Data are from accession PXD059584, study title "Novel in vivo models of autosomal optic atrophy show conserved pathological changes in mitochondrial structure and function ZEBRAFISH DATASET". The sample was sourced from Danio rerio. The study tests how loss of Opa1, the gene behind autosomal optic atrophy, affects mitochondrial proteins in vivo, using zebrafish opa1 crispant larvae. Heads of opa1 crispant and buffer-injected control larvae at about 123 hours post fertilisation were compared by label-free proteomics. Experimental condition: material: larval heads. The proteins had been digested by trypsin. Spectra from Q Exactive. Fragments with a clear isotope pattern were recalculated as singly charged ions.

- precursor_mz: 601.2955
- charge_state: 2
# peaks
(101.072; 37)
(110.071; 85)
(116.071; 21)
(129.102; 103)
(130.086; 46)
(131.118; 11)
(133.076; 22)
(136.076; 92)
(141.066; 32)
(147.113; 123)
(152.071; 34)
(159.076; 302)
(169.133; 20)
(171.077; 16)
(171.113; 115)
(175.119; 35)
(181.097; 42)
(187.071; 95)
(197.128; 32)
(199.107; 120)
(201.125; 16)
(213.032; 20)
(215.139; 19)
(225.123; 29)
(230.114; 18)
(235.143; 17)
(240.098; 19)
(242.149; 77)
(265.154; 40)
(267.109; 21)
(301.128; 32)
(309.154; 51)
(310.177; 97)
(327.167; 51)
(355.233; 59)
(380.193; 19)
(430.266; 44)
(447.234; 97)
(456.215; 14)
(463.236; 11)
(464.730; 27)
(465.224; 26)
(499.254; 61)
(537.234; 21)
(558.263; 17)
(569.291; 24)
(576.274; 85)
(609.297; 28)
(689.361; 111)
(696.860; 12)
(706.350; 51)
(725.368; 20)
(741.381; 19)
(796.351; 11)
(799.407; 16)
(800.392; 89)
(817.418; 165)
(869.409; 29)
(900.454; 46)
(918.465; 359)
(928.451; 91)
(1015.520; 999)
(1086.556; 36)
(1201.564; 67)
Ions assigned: {"147.113": "y1 +K", "310.177": "y2 +Y", "447.234": "y3 +H", "576.274": "y4 +E", "689.361": "y5 +L", "817.418": "y6 +Q", "918.465": "y7 +T", "1015.520": "y8 +P", "1086.556": "y9 +A", "187.071": "b2 +DA", "129.102": "y1-18", "130.086": "y1-17", "558.263": "y4-18", "799.407": "y6-18", "800.392": "y6-17", "900.454": "y7-18", "499.254": "y8-18^2", "159.076": "a2", "171.113": "internal-PT-28", "181.097": "internal-PT-18", "199.107": "internal-PT", "230.114": "internal-TQ", "242.149": "internal-QL", "267.109": "internal-EH", "301.128": "internal-HY", "309.154": "internal-PTQ-18", "327.167": "internal-PTQ", "380.193": "internal-LEH", "569.291": "internal-PTQLE", "706.350": "internal-PTQLEH", "101.072": "imm Q", "110.071": "imm H", "136.076": "imm Y"}
Match: DAPTQLEHYK - 0.99
Modifications: none | Monoisotopic mass: 1200.5775 Da | Precursor error: -0.9 ppm | Intensity explained: 81% | Bond coverage: 9 of 9 | Source protein: Apolipoprotein A-Ia (apoa1a, O42363) | Protein positions: 24-33 | Protein's organism: Danio rerio | Observed mass: 1200.576 Da | Specificity: one end was not made by the enzyme | Order not fixed by the main ion series: none